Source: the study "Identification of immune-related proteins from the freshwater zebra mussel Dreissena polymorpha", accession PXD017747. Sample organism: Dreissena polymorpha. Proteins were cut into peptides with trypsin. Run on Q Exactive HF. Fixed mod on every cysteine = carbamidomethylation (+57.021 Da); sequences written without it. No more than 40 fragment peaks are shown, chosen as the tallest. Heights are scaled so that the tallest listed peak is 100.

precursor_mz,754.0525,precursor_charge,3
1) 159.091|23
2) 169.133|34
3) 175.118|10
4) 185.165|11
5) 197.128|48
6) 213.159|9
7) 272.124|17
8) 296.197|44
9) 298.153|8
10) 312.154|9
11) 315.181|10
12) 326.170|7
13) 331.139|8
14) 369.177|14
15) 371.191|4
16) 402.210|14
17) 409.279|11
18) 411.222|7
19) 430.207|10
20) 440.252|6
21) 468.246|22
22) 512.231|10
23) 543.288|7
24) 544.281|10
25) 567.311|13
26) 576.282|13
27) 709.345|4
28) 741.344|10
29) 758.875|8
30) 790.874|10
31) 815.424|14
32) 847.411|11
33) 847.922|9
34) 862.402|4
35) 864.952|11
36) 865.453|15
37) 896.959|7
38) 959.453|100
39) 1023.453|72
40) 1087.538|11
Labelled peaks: 175.12: y1; 1023.45: y10; 512.23: y10^2; 576.28: y11^2; 741.34: y14^2; 790.87: y15^2; 847.41: y16^2; 896.96: y17^2; 272.12: b3; 369.18: b4; 468.25: b5; 567.31: b6; 862.40: y9-CH4SO; 959.45: y10-CH4SO; 544.28: y11-CH4SO^2; 709.35: y14-CH4SO^2; 758.88: y15-CH4SO^2; 815.42: y16-CH4SO^2; 864.95: y17-CH4SO^2; 440.25: a5; 296.20: internal PVV; 312.15: internal DPV; 331.14: internal SGW; 409.28: internal PVVI; 411.22: internal DPVV; 430.21: internal VSGW; 159.09: W immonium; 865.45: y17-CH4SO^2 M+1
Possible peptides:
1. VGDPVVIVSGWKPGSGSTNTM(ox)R | 0.90
Mods: oxidation on M21
Calculated monoisotopic mass: 2259.1318 Da
Mass error: +1.7 ppm
Matched intensity: 74%
Backbone bonds with an ion: 9 of 21
Species: Dreissena polymorpha
Order taken from the database: V1-D3, S9-W11, P13-M21